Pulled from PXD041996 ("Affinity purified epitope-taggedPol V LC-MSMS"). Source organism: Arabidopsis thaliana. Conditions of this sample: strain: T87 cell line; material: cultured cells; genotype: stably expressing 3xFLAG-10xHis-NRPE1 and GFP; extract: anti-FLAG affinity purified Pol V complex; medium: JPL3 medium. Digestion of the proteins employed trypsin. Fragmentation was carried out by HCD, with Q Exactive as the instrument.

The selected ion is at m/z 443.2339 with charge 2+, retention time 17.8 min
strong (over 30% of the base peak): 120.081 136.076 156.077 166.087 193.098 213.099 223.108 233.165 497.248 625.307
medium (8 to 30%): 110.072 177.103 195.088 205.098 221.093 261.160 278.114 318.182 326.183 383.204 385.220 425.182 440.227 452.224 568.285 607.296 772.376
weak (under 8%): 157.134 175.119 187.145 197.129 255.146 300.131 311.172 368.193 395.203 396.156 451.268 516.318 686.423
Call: IFGAGGGLGH - firm
Mods: none
Formula: C40H60N12O11
Calculated mass: 884.4505 Da
Precursor error: +3.2 ppm
Bond coverage: 9 of 9
From protein: 26S proteasome non-ATPase regulatory subunit 14 homolog (RPN11, Q9LT08)
Residues: 7-16
Measured neutral mass: 884.453 Da
Termini: one end was not made by the enzyme
Explained peaks: 156.08 is y1; 213.10 is y2; 326.18 is y3; 383.20 is y4; 440.23 is y5; 497.25 is y6; 568.29 is y7; 625.31 is y8; 772.38 is y9; 261.16 is b2; 318.18 is b3; 195.09 is y2-18; 233.17 is a2; 177.10 is int(FG-28); 205.10 is int(FG); 110.07 is H immonium; 120.08 is F immonium